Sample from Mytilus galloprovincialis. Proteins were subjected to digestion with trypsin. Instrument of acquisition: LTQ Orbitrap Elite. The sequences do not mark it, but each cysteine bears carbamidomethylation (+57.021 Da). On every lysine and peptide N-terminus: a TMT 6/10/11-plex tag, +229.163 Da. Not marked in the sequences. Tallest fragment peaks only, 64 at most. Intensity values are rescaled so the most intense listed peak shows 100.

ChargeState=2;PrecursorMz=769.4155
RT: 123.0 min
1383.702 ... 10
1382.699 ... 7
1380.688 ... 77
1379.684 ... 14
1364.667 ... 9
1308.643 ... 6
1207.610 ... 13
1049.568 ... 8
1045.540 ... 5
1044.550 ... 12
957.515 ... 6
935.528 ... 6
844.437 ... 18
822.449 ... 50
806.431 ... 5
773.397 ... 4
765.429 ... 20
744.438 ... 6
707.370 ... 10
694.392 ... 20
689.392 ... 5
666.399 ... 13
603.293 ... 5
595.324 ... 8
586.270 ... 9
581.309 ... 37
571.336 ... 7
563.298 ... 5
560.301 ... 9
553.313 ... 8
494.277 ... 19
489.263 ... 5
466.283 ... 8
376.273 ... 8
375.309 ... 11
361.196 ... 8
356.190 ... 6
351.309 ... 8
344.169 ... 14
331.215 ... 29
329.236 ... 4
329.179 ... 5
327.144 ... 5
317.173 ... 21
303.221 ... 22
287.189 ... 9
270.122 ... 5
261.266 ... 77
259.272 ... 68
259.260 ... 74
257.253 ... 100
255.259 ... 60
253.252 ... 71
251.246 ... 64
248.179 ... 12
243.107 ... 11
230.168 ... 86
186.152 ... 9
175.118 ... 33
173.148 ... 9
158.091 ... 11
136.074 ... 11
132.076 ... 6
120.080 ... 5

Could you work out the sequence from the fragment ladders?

Precursor record: m/z 769.4155 | charge 2+ | neutral mass 1536.816 Da.

y ions, from the C-terminus, starting at water plus a proton (19.018):
y1 175.118: +156.100 = R
y2 361.196: +186.078 = W
y4 603.293: +242.097 = possibly N + Q (order not shown)
y6 773.397: +170.104 = possibly A + V, or G + L/I (order not shown)
y7 844.437: +71.040 = A
y8 957.515: +113.078 = L/I
y9 1044.550: +87.035 = S
y10 1207.610: +163.060 = Y
What remains between the final y ion and the whole peptide (MH+)? 330.21 = T with the terminal +229.16

Here is the b series, read from the N-terminus and starting from a proton (1.007):
b1 331.215: +330.208 = T with the terminal +229.16
b2 494.277: +163.062 = Y
b3 581.309: +87.032 = S
b4 694.392: +113.083 = L/I
b5 765.429: +71.037 = A
b6 822.449: +57.020 = G
b7 935.528: +113.079 = L/I
b8 1049.568: +114.040 = N
Last b ion to whole peptide (MH+, less water): 470.25 = an open gap

Across the two ladders, b 1049.568 to the complement of y 361.196: 128.07 = Q

TYSIAGINQWR is the matched peptide, and its calculated mass is 1536.825 Da. Telling L from I takes more than these masses.

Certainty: almost certain, 99%
Identified fragments: 136.074 is imm(Y), 158.091 is y1-NH3, 175.118 is y1, 230.168 is intact tag, 303.221 is a1, 329.179 is internal-SIAG, 331.215 is b1, 344.169 is y2-NH3, 356.190 is internal-INQ, 361.196 is y2, 466.283 is a2, 494.277 is b2, 553.313 is a3, 563.298 is b3-H2O, 581.309 is b3, 586.270 is y4-NH3, 603.293 is y4, 666.399 is a4, 694.392 is b4, 765.429 is b5, 773.397 is y6, 822.449 is b6, 844.437 is y7, 935.528 is b7, 957.515 is y8, 1044.550 is y9, 1049.568 is b8, 1207.610 is y10